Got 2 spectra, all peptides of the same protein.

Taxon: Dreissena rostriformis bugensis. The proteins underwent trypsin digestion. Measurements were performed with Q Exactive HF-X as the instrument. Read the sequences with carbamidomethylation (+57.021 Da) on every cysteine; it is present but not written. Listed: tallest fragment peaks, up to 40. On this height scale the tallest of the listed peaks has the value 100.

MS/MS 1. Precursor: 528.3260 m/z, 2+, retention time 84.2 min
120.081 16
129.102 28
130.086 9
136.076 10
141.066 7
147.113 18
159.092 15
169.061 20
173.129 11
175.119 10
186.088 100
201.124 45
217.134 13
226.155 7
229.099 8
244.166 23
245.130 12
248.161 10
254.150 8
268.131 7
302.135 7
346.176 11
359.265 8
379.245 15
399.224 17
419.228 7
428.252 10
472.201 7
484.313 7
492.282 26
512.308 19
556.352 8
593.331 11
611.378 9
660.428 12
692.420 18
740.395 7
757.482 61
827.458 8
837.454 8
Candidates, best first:
  ANLPSTLLVK (prob. 99%)
What each peak is:
120.081 16 unassigned
129.102 28 y1-H2O
130.086 9 y1-NH3
136.076 10 unassigned
141.066 7 unassigned
147.113 18 y1
159.092 15 unassigned
169.061 20 b2-NH3
173.129 11 unassigned
175.119 10 unassigned
186.088 100 b2
201.124 45 unassigned
217.134 13 unassigned
226.155 7 unassigned
229.099 8 unassigned
244.166 23 unassigned
245.130 12 unassigned
248.161 10 unassigned
254.150 8 unassigned
268.131 7 unassigned
302.135 7 unassigned
346.176 11 unassigned
359.265 8 y3
379.245 15 y7++
399.224 17 int. LPST
419.228 7 unassigned
428.252 10 unassigned
472.201 7 unassigned
484.313 7 unassigned
492.282 26 unassigned
512.308 19 int. PSTLL
556.352 8 unassigned
593.331 11 unassigned
611.378 9 int. PSTLLV
660.428 12 y6
692.420 18 unassigned
740.395 7 unassigned
757.482 61 y7
827.458 8 unassigned
837.454 8 unassigned

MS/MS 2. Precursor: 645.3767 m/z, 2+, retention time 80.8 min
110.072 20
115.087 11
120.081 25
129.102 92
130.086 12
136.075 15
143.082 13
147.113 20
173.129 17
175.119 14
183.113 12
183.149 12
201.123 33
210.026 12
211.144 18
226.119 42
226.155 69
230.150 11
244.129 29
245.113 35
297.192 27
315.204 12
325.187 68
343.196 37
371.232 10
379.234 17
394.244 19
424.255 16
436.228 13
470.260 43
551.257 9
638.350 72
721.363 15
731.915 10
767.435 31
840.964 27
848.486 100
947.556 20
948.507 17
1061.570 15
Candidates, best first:
  AATVVPLPAPKPE (prob. 99%)
What each peak is:
110.072 20 unassigned
115.087 11 a2
120.081 25 unassigned
129.102 92 unassigned
130.086 12 unassigned
136.075 15 unassigned
143.082 13 b2
147.113 20 unassigned
173.129 17 int. TV-CO
175.119 14 unassigned
183.113 12 int. TV-H2O
183.149 12 int. PL-CO
201.123 33 int. TV
210.026 12 unassigned
211.144 18 int. PL
226.119 42 b3-H2O
226.155 69 int. PK
230.150 11 unassigned
244.129 29 b3
245.113 35 y2
297.192 27 int. APK
315.204 12 a4
325.187 68 b4-H2O
343.196 37 b4
371.232 10 int. ATVV
379.234 17 int. PLPA
394.244 19 int. PAPK
424.255 16 b5-H2O
436.228 13 unassigned
470.260 43 y4
551.257 9 unassigned
638.350 72 y6
721.363 15 unassigned
731.915 10 unassigned
767.435 31 unassigned
840.964 27 unassigned
848.486 100 y8
947.556 20 y9
948.507 17 unassigned
1061.570 15 unassigned

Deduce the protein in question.
15-oxoprostaglandin 13-reductase (DPMN_053665, A0A9D4HP17, Dreissena polymorpha).

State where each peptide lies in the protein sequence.
AATVVPLPAPKPE (110-122), ANLPSTLLVK (261-270).

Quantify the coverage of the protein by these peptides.
The peptides cover 23 of the 343 residues, i.e. 7%.